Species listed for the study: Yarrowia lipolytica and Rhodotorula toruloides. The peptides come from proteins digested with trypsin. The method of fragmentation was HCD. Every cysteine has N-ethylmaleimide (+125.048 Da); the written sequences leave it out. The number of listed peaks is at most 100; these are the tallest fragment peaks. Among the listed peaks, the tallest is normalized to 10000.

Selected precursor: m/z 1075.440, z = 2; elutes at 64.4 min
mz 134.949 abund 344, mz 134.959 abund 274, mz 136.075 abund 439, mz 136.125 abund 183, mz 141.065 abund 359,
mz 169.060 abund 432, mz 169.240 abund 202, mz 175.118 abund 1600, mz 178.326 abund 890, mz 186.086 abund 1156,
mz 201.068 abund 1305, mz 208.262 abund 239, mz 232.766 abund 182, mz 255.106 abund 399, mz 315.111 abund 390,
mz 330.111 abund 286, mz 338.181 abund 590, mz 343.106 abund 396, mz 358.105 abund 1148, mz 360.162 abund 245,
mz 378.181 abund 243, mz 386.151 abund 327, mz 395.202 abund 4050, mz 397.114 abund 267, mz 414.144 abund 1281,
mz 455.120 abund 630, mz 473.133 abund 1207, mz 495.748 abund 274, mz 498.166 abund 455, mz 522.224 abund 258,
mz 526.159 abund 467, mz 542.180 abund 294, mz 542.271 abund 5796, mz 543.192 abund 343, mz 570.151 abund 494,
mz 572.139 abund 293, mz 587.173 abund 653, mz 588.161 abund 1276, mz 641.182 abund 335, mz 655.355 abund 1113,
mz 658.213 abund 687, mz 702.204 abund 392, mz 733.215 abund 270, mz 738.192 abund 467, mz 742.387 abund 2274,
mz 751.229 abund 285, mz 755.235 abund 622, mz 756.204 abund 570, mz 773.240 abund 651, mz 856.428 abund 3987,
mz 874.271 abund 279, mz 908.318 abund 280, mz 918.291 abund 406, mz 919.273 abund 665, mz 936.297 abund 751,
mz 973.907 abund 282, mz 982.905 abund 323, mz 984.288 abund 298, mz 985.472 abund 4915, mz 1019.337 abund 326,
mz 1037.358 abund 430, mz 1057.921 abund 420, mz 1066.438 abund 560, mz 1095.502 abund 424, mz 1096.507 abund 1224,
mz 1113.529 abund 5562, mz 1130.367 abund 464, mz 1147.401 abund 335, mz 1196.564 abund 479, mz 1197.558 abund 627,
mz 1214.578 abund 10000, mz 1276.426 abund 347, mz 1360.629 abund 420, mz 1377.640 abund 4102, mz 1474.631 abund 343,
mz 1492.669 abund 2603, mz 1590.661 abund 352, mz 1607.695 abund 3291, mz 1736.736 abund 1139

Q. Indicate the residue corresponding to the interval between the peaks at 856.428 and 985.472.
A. The gap equals 129.044 and corresponds to glutamate (E), which has a residue mass of 129.043.

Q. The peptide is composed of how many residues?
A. 17 residues.

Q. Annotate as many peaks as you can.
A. 136.08 [imm(Y)]; 169.06 [b2-NH3]; 175.12 [y1]; 186.09 [b2]; 315.11 [internal NC-CO]; 330.11 [internal CE-CO]; 338.18 [y2]; 343.11 [internal NC]; 358.11 [internal CE]; 378.18 [y3-NH3]; 386.15 [a3]; 395.20 [y3]; 397.11 [b3-NH3]; 414.14 [b3]; 455.12 [internal CED-H2O]; 473.13 [internal CED]; 526.16 [b4-NH3]; 542.27 [y4]; 587.17 [internal NCED]; 588.16 [internal CEDD]; 641.18 [b5-NH3]; 655.36 [y5]; 658.21 [b5]; 742.39 [y6]; 755.24 [b6-H2O]; 773.24 [b6]; 856.43 [y7]; 918.29 [b7-H2O]; 919.27 [b7-NH3]; 936.30 [b7]; 982.91 [y15^2]; 985.47 [y8]; 1019.34 [b8-H2O]; 1037.36 [b8]; 1066.44 [parent-H2O^2]; 1096.51 [y9-NH3]; 1113.53 [y9]; 1147.40 [b9-H2O]; 1196.56 [y10-H2O]; 1197.56 [y10-NH3]; 1214.58 [y10]; 1377.64 [y11]; 1492.67 [y12]; 1590.66 [y13-NH3]; 1607.70 [y13]; 1736.74 [y14]

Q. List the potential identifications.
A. ANCEDDYTQENSIFGYR
Confidence: very strong, 99%

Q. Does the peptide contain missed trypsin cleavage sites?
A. No.

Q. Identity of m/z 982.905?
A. m/z 982.905 = y15^2; the last 15 residues (CEDDYTQENSIFGYR), charge 2+.

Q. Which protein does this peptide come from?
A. RHTO0S14e01398g1_1 (RHTO0S_14e01398g, A0A061BD44, Rhodotorula toruloides), residues 136 to 152 (other genes whose proteins hold it: 2).